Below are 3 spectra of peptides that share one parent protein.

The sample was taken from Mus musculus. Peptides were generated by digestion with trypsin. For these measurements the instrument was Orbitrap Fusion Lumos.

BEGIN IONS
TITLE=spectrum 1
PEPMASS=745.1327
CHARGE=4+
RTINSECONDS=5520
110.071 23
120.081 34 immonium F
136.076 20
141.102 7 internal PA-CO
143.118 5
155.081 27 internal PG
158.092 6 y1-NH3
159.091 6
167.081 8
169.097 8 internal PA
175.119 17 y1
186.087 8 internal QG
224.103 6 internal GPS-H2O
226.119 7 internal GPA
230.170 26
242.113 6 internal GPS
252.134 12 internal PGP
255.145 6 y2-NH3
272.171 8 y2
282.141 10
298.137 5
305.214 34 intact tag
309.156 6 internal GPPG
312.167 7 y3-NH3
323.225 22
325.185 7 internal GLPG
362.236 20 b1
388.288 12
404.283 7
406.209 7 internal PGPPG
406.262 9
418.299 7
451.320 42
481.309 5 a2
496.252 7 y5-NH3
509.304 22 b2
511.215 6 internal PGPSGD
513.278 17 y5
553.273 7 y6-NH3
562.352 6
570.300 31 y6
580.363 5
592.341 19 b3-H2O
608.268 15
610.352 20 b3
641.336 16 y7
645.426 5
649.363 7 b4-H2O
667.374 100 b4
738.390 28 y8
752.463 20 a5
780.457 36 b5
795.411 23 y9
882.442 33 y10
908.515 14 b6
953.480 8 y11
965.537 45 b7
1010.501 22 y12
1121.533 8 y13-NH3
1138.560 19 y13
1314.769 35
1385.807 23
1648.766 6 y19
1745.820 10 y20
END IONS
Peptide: [TMTpro]-GFTGLQGLPGPPGPSGDQGASGPAGPSGPR
Confidence: 0.99

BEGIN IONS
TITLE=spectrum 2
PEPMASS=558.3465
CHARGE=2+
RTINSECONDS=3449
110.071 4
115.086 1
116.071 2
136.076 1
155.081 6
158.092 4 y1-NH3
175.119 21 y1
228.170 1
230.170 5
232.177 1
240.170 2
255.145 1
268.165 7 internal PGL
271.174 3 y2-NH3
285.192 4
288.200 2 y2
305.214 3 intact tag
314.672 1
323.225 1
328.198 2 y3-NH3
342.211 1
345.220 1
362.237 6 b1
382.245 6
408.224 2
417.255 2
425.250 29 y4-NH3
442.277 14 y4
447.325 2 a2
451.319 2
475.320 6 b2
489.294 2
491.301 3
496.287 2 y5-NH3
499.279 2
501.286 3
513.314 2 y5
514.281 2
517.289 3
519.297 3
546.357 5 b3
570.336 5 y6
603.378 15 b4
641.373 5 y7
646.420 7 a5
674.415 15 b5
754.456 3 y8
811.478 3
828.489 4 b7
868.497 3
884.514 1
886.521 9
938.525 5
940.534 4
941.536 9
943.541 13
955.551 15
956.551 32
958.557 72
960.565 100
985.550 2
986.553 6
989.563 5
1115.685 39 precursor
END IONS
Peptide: [TMTpro]-GLAGAPGLR
Confidence: 0.99

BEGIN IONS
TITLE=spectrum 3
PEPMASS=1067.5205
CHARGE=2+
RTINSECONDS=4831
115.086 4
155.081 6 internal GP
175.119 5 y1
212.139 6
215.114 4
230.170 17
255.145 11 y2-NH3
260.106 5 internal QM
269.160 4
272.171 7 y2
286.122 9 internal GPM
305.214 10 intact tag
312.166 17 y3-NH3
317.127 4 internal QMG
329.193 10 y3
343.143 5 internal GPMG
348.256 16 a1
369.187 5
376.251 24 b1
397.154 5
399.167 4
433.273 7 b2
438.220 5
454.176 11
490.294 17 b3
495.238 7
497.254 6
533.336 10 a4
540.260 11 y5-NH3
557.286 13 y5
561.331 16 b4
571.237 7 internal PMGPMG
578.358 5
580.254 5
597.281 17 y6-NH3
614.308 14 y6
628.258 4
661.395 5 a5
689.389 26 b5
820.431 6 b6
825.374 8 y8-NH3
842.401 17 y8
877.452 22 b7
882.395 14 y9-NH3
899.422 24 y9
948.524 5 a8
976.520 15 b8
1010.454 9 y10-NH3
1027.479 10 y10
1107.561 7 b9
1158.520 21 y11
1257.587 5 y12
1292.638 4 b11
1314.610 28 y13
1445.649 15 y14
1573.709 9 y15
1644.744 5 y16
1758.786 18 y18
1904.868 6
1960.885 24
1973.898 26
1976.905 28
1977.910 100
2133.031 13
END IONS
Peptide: [TMTpro]-AGGAQMGVMQGPMGPMGPR
Confidence: 0.99

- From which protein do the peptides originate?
  Collagen alpha-1(II) chain (Col2a1, P28481).

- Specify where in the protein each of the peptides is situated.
  AGGAQMGVMQGPMGPMGPR (191-209), GLAGAPGLR (621-629), GFTGLQGLPGPPGPSGDQGASGPAGPSGPR (1134-1163).

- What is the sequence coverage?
  Residues covered: 58; residues in the protein: 1487; coverage: 4%.